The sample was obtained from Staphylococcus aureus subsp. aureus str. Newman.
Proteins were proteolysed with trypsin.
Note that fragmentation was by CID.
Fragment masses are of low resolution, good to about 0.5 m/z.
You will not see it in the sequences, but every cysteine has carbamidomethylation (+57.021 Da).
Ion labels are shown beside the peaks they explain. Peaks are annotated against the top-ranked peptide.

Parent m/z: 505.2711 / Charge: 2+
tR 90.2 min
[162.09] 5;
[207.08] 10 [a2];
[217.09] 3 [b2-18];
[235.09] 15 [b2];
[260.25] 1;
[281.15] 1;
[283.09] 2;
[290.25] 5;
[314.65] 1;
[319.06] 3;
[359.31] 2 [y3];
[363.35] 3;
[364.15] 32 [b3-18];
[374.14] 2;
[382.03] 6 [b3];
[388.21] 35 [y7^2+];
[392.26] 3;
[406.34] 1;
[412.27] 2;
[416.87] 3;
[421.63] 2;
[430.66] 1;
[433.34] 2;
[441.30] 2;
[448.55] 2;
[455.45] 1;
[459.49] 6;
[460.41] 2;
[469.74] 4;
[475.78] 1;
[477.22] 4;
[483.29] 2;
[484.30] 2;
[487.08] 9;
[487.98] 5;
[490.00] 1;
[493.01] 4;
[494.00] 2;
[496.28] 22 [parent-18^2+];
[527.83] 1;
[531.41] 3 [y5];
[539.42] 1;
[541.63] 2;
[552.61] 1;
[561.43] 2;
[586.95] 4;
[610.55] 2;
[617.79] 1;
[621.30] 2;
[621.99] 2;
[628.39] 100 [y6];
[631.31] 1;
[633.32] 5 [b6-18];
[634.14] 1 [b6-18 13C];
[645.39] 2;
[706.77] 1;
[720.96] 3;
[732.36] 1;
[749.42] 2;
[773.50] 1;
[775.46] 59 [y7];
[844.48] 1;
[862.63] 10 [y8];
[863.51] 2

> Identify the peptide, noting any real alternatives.
FSFPGDVIK, 99%

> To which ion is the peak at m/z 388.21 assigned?
What appears at m/z 388.21 is y7^2+, namely the last 7 residues (FPGDVIK), charge 2+.

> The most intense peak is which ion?
Ion y6 is the peak at m/z 628.39: the last 6 residues (PGDVIK), charge 1+.

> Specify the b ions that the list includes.
b2 and b3.